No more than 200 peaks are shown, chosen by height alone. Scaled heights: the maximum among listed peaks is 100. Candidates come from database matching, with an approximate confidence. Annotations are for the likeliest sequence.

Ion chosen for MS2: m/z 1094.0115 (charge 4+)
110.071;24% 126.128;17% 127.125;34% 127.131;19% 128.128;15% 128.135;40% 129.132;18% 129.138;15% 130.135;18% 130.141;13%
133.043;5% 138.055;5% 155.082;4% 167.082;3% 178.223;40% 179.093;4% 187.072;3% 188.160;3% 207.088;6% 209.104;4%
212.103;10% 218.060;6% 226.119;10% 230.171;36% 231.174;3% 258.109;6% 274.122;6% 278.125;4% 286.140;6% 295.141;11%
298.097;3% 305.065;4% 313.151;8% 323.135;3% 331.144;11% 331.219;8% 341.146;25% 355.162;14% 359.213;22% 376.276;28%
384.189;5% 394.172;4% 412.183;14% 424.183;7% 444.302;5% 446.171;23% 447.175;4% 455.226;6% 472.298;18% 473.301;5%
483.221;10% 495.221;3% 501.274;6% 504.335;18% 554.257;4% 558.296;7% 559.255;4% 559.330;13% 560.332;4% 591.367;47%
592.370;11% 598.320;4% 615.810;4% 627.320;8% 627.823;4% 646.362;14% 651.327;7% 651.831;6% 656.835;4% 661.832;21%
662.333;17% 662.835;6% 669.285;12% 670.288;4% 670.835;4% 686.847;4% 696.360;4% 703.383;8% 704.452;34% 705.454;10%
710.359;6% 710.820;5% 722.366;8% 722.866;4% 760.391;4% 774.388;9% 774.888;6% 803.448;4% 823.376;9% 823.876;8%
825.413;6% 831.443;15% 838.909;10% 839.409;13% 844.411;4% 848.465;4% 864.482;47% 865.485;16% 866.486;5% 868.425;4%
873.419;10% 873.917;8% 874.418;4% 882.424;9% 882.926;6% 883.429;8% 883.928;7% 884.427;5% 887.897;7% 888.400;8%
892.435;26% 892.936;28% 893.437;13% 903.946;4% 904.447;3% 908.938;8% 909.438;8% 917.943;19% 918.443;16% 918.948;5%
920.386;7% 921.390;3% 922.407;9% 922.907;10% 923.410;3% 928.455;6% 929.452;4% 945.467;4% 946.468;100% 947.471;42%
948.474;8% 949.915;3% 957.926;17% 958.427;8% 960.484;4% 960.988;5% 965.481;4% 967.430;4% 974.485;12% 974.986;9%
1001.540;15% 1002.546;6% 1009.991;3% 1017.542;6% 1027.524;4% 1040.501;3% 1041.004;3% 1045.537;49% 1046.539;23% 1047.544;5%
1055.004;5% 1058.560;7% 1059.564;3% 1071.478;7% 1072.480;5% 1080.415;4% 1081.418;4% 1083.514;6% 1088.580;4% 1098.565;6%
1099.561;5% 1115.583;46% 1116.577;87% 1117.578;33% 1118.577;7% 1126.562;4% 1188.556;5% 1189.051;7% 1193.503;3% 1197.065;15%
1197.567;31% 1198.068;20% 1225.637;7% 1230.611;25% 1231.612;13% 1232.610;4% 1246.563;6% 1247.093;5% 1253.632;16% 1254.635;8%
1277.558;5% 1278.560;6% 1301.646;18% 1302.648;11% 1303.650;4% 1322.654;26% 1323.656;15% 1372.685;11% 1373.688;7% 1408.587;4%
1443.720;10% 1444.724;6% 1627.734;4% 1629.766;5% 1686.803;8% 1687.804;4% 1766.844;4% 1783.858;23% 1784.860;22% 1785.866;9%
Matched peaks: 376.276 is y1+ | 504.335 is y2+ | 591.367 is y3+ | 704.452 is y4+ | 864.482 is y5+ | 1001.540 is y6+ | 501.274 is y6++ | 1058.560 is y7+ | 1115.583 is y8+ | 558.296 is y8++ | 1230.611 is y9+ | 615.810 is y9++ | 1301.646 is y10+ | 651.327 is y10++ | 1372.685 is y11+ | 686.847 is y11++ | 1443.720 is y12+ | 722.366 is y12++ | 1686.803 is y15+ | 1783.858 is y16+ | 892.435 is y16++ | 359.213 is b1+ | 472.298 is b2+ | 559.330 is b3+ | 646.362 is b4+ | 703.383 is b5+ | 831.443 is b6+ | 946.468 is b7+ | 1045.537 is b8+ | 1116.577 is b9+ | 1253.632 is b10+ | 627.320 is b10++ | 710.820 is b11++ | 823.376 is b13++ | 887.897 is b14++ | 1766.844 is y16-NH3+ | 928.455 is b7-H2O+ | 1027.524 is b8-H2O+ | 1098.565 is b9-H2O+ | 1322.654 is b11-H3PO4+ | 661.832 is b11-H3PO4++ | 710.359 is b12-H3PO4++ | 1627.734 is b13-H2O+ | 774.388 is b13-H3PO4++ | 838.909 is b14-H3PO4++ | 882.424 is b15-H3PO4++ | 922.407 is b15-H2O++ | 917.943 is b16-H3PO4++ | 957.926 is b16-H2O++ | 974.485 is b17-H3PO4++ | 1197.065 is b21-H3PO4++ | 331.219 is a1+ | 444.302 is a2+ | 803.448 is a6+ | 1017.542 is a8+ | 1088.580 is a9+ | 1225.637 is a10+ | 155.082 is int PG | 187.072 is int GE | 209.104 is int AH | 212.103 is int PGG | 218.060 is int C[Carbamidomethyl]G | 226.119 is int PQ | 258.109 is int QE | 274.122 is int LC[Carbamidomethyl] | 286.140 is int DVA | 298.097 is int HC[Carbamidomethyl] | 305.065 is int HS[Phospho] | 331.144 is int LC[Carbamidomethyl]G | 341.146 is int PGGE | 355.162 is int PQE | 412.183 is int PGGEA | 446.171 is int C[Carbamidomethyl]GLD | 483.221 is int PGGEAA | 110.071 is Imm-H | 133.043 is Imm-C(cam) | 230.171 is intact tag | 126.128 is tag reporter | 127.125 is tag reporter | 127.131 is tag reporter | 128.128 is tag reporter | 128.135 is tag reporter | 129.132 is tag reporter | 129.138 is tag reporter | 130.135 is tag reporter | 130.141 is tag reporter | 231.174 is intact tag 13C | 447.175 is int C[Carbamidomethyl]GLD 13C | 473.301 is b2+ 13C | 560.332 is b3+ 13C | 592.370 is y3+ 13C | 627.823 is b10++ 13C | 651.831 is y10++ 13C | 662.333 is b11-H3PO4++ 13C | 662.835 is b11-H3PO4++ 13C2 | 705.454 is y4+ 13C | 722.866 is y12++ 13C | 774.888 is b13-H3PO4++ 13C | 823.876 is b13++ 13C | 839.409 is b14-H3PO4++ 13C | 865.485 is y5+ 13C | 866.486 is y5+ 13C2 | 882.926 is b15-H3PO4++ 13C | 883.429 is b15-H3PO4++ 13C2 | 883.928 is b15-H3PO4++ 13C3 | 888.400 is b14++ 13C | 892.936 is y16++ 13C | 893.437 is y16++ 13C2 | 918.443 is b16-H3PO4++ 13C | 918.948 is b16-H3PO4++ 13C2 | 922.907 is b15-H2O++ 13C | 923.410 is b15-H2O++ 13C2 | 929.452 is b7-H2O+ 13C | 947.471 is b7+ 13C | 948.474 is b7+ 13C2 | 958.427 is b16-H2O++ 13C | 974.986 is b17-H3PO4++ 13C | 1002.546 is y6+ 13C | 1046.539 is b8+ 13C | 1047.544 is b8+ 13C2 | 1059.564 is y7+ 13C | 1099.561 is b9-H2O+ 13C | 1117.578 is b9+ 13C | 1118.577 is b9+ 13C2 | 1197.567 is b21-H3PO4++ 13C | 1198.068 is b21-H3PO4++ 13C2 | 1231.612 is y9+ 13C | 1232.610 is y9+ 13C2 | 1254.635 is b10+ 13C | 1302.648 is y10+ 13C | 1303.650 is y10+ 13C2 | 1323.656 is b11-H3PO4+ 13C | 1373.688 is y11+ 13C | 1444.724 is y12+ 13C | 1687.804 is y15+ 13C | 1784.860 is y16+ 13C | 1785.866 is y16+ 13C2
Sequences that fit: {"[TMT6plex]-ELSSGQDVAHS[Phospho]PQESALC[Carbamidomethyl]GLDVPGGEAAADGGHC[Carbamidomethyl]LSQK[TMT6plex]": "very high, 99%"}
Modified residues: a TMT 6/10/11-plex tag on the N-terminus, phosphorylation on S11, carbamidomethylation on C18, carbamidomethylation on C34 and a TMT 6/10/11-plex tag on K38; Monoisotopic mass: 4372.0143 Da; Mass error: +0.6 ppm; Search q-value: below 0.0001; From protein: RNA N(6)-adenosine-methyltransferase METTL16 (Mettl16, Q9CQG2); Protein positions: 415-452; Taxon: Mus musculus

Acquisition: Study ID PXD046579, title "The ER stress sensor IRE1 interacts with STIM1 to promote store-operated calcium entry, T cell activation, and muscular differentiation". Species of origin: Mus musculus. Recorded for this sample: strain: mouse embryonic fibroblasts; material: cells; medium: 25 mM glucose medium; extract: Fe-NTA phosphopeptide enrichment; mixed genotypes: IRE1 knockout and IRE1 knockout with IRE1-HA re-expression. Enzymatic digestion was performed using trypsin. Fragmentation was carried out by HCD, with Orbitrap Fusion Lumos as the instrument.